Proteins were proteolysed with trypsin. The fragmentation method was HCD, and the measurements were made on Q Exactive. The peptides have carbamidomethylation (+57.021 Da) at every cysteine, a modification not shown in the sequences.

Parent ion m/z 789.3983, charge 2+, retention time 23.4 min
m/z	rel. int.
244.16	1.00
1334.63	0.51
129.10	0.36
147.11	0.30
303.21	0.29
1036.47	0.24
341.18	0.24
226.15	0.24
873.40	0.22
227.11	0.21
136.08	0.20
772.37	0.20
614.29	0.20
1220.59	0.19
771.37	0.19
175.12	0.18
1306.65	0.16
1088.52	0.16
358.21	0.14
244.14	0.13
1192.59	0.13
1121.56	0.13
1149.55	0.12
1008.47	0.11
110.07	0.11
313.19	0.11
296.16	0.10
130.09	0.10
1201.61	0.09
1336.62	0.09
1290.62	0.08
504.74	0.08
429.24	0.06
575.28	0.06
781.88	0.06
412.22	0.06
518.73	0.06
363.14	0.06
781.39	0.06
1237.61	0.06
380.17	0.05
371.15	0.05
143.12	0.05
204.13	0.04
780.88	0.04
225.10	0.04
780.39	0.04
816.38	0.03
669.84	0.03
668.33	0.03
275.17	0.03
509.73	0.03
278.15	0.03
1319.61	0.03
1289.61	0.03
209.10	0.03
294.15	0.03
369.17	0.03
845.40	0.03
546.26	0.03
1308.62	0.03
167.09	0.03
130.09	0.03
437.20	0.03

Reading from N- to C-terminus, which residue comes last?
Lysine, K.

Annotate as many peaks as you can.
147.11 -> y1, 244.16 -> y2, 358.21 -> y3, 429.24 -> y4, 1237.61 -> y12, 244.14 -> b2, 614.29 -> b6, 816.38 -> b8, 873.40 -> b9, 437.20 -> b9(2+), 1036.47 -> b10, 518.73 -> b10(2+), 1149.55 -> b11, 575.28 -> b11(2+), 1220.59 -> b12, 1334.63 -> b13, 129.10 -> y1-18, 130.09 -> y1-17, 226.15 -> y2-18, 341.18 -> y3-17, 412.22 -> y4-17, 227.11 -> b2-17, 509.73 -> b10-18(2+), 1008.47 -> a10, 1121.56 -> a11, 1192.59 -> a12, 780.39 -> precursor-18(2+), 780.88 -> precursor-17(2+), 371.15 -> int(PTGD), 136.08 -> immonium Y, 781.39 -> precursor-17(2+)+i

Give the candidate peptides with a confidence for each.
SRPTGDTTGYLANPK (very strong, 99%)

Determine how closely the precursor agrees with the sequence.
The calculated m/z equals 789.3995; accordingly, the error equals -1.6 ppm.

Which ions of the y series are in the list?
y1, y2, y3, y4 and y12.